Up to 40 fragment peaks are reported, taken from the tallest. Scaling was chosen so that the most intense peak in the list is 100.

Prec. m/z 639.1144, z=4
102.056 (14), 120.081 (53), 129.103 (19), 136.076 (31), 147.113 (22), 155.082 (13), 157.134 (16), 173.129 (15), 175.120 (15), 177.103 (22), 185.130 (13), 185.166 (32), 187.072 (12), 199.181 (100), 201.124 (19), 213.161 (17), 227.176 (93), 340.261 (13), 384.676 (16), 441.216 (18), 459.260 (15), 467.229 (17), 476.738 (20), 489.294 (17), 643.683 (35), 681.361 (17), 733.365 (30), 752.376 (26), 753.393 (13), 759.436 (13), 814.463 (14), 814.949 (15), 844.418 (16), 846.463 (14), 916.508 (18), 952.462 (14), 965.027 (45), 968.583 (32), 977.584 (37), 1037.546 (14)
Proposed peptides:
1. ILIVGEPGFGQGSHLAPAVIHALEK (90%)
PTMs: none; Monoisotopic mass: 2552.4115 Da; Precursor error: +6.7 ppm; Taxon: Homo sapiens; Neutral mass: 2552.428 Da; Order not shown by the fragments: V4-E6, G8-F9, G10-A16, P17-E24
Assigned peaks:
| m/z | ion |
|---|---|
| 147.11 | y1 |
| 977.58 | y9 |
| 489.29 | y9^2+ |
| 814.46 | y16^2+ |
| 916.51 | y18^2+ |
| 965.03 | y19^2+ |
| 643.68 | y19^3+ |
| 227.18 | b2 |
| 340.26 | b3 |
| 129.10 | y1-18 |
| 199.18 | a2 |
| 155.08 | internal-PG |
| 157.13 | internal-LA-28 |
| 185.13 | internal-LA |
| 185.17 | internal-IV-28 |
| 187.07 | internal-GE |
| 213.16 | internal-IV |
| 102.06 | immonium E |
| 120.08 | immonium F |

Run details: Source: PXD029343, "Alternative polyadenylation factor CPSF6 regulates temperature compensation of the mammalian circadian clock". Organism(s): Homo sapiens. Sample conditions: strain: U-2 OS; material: cells. The digest was prepared with trypsin. Recorded with HCD fragmentation (instrument: Q Exactive HF).